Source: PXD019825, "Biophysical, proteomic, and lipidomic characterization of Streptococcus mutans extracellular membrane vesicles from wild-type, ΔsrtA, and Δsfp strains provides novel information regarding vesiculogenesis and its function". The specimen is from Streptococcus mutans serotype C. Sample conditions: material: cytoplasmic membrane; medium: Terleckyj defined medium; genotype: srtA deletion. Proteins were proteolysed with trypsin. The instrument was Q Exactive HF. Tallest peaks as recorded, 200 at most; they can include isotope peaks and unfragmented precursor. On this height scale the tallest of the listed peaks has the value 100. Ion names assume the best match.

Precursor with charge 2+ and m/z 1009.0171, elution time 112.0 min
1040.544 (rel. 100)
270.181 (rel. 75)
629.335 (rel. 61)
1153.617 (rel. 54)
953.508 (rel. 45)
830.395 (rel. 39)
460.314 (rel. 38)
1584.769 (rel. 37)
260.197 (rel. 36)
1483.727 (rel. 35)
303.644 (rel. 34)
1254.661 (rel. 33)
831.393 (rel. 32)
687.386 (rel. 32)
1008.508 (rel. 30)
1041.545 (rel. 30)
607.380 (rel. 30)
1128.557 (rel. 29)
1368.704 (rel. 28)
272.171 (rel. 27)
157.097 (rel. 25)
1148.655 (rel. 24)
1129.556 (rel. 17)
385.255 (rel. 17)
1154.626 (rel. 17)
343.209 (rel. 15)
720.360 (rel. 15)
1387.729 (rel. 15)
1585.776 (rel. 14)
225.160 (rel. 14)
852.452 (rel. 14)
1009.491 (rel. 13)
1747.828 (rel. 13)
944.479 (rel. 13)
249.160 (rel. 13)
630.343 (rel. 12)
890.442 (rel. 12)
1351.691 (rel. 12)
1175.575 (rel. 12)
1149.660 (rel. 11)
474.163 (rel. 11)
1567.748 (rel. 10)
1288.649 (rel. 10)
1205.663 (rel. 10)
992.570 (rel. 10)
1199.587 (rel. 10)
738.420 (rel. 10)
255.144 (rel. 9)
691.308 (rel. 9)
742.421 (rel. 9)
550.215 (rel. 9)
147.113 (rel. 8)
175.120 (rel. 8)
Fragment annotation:
147.113  y1 +K
260.197  y2 +L
460.314  y4 +SI
607.380  y5 +F
738.420  y6 +M
852.452  y7 +N
953.508  y8 +T
1040.544  y9 +S
1153.617  y10 +L
1254.661  y11 +T
1368.704  y12 +N
1483.727  y13 +D
1584.769  y14 +T
1747.828  y15 +Y
157.097  b2 +GV
270.181  b3 +I
1351.691  y12-NH3
1567.748  y14-NH3
1041.545  y9 M+1
1154.626  y10 M+1
1585.776  y14 M+1
Top candidate: GVIYTDNTLSTNMFSILK [99%]
PTMs: none
Elemental formula: C90H145N21O29S
Error: -2.0 ppm
Matched intensity: 53%
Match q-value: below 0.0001
Protein: Peptide synthetase (SMU_1345c, Q8DTJ2)
Location: 162-179
Protein's organism: Streptococcus mutans
Order not shown by the fragments: G1-V2, S15-I16